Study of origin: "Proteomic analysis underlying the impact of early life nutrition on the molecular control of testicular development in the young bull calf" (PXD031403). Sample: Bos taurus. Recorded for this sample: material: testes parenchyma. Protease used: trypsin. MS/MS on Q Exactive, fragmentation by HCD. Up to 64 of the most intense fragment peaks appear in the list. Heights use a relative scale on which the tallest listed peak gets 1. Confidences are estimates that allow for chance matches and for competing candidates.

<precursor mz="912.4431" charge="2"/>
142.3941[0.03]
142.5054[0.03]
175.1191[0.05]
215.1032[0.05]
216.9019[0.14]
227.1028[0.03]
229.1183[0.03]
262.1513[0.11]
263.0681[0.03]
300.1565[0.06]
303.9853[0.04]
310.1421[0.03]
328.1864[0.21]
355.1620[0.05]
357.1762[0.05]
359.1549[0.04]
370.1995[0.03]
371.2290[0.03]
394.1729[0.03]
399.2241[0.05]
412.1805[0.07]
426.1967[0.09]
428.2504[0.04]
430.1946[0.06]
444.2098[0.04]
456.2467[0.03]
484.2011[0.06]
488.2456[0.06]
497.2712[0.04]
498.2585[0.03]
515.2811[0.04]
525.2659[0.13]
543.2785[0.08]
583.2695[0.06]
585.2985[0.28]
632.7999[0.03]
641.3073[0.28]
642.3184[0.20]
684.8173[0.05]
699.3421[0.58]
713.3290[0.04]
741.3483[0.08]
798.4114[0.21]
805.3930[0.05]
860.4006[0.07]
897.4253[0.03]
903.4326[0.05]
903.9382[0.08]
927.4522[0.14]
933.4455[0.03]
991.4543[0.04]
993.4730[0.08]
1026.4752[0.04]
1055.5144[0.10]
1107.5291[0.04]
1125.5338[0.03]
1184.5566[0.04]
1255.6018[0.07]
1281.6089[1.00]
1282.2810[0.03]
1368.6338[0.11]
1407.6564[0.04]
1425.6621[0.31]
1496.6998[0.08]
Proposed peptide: VDLAGSPEQEVGGPPESR, 99%
PTMs: none
Chemical formula: C76H122N22O30
Share of listed intensity explained: 82%
Cleavages seen: 15 of 17
Protein: G-protein-signaling modulator 1 (GPSM1, A0A3Q1MKT3)
Location: 680-697
Fragment matches:
y1: 175.1191
b2: 215.1032
PE internal: 227.1028
DL internal: 229.1183
y2: 262.1513
DLA internal: 300.1565
b3: 328.1864
PEQ internal: 355.1620
QEV internal: 357.1762
a4: 371.2290
b4: 399.2241
a5: 428.2504
b5: 456.2467
PEQE internal: 484.2011
y4: 488.2456
a6: 515.2811
b6-H2O: 525.2659
b6: 543.2785
PEQEV internal: 583.2695
y5: 585.2985
y12-NH3^2+: 632.7999
y12^2+: 641.3073
y6: 642.3184
y13^2+: 684.8173
y7: 699.3421
y14^2+: 713.3290
y8: 798.4114
y16^2+: 805.3930
b9: 897.4253
p-H2O^2+: 903.4326
p-NH3^2+: 903.9382
y9: 927.4522
b10: 1026.4752
y10: 1055.5144
b11-H2O: 1107.5291
b11: 1125.5338
y11: 1184.5566
y12: 1281.6089
y13: 1368.6338
y14-H2O: 1407.6564
y14: 1425.6621
y15: 1496.6998